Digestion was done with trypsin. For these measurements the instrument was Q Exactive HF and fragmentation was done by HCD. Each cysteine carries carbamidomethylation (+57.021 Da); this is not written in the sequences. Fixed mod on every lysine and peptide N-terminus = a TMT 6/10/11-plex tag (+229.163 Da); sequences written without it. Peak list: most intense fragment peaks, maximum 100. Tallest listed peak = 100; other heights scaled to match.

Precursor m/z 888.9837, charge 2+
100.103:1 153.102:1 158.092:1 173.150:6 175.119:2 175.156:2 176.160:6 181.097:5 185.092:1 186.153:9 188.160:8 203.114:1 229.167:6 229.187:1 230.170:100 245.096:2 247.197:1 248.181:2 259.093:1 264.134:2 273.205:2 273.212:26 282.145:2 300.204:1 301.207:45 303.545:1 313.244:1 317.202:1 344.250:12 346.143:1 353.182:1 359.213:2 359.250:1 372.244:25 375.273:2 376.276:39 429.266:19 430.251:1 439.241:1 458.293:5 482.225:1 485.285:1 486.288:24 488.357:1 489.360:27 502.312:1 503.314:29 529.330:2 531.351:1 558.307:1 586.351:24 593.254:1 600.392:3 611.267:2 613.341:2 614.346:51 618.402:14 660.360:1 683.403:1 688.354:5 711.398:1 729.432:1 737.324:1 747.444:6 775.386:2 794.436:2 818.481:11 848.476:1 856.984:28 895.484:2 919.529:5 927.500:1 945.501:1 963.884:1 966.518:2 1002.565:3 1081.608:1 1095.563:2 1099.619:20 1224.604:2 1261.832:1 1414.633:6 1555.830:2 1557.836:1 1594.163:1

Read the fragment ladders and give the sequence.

Neutral mass 1775.953 Da (precursor m/z 888.9837, 2+).

y fragments, read from the C-terminus, starting with one water and one proton (19.018):
y1 376.276: +357.258 = K(+229.16)
y2 489.360: +113.084 = L/I
y3 618.402: +129.042 = E
y4 747.444: +129.042 = E
y5 818.481: +71.037 = A
y6 919.529: +101.048 = T
From the final y ion to the full peptide (MH+): 857.43 = a gap (residues unknown)

In the b series, reading runs from the N-terminus and begins at a proton (1.007):
b1 301.207: +300.200 = A with the terminal +229.16
b2 372.244: +71.037 = A
b3 429.266: +57.022 = G
b4 486.288: +57.022 = G
b5 614.346: +128.058 = Q
b6 711.398: +97.052 = P

Given the precursor mass, the b ion at 711.398 and the y ion at 919.529 break bonds that are 147.04 apart: M(+15.99)

The sequence assigned to this spectrum is AAGGQPM[Oxidation]TAEELK, and its computed mass is 1775.949 Da. Telling L from I takes more than these masses.

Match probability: 0.99
Peak assignments:
230.170 → tag ion
245.096 → PM[Oxidation] internal
259.093 → EE internal
273.212 → a(1)
301.207 → b(1)
344.250 → a(2)
346.143 → PM[Oxidation]T internal
359.250 → y(1)-NH3
372.244 → b(2)
376.276 → y(1)
429.266 → b(3)
458.293 → a(4)
486.288 → b(4)
489.360 → y(2)
586.351 → a(5)
600.392 → y(3)-H2O
614.346 → b(5)
618.402 → y(3)
683.403 → a(6)
711.398 → b(6)
729.432 → y(4)-H2O
747.444 → y(4)
794.436 → b(7)-CH4SO
818.481 → y(5)
856.984 → precursor-CH4SO++
895.484 → b(8)-CH4SO
919.529 → y(6)
966.518 → b(9)-CH4SO
1002.565 → y(7)-CH4SO
1095.563 → b(10)-CH4SO
1099.619 → y(8)-CH4SO
1224.604 → b(11)-CH4SO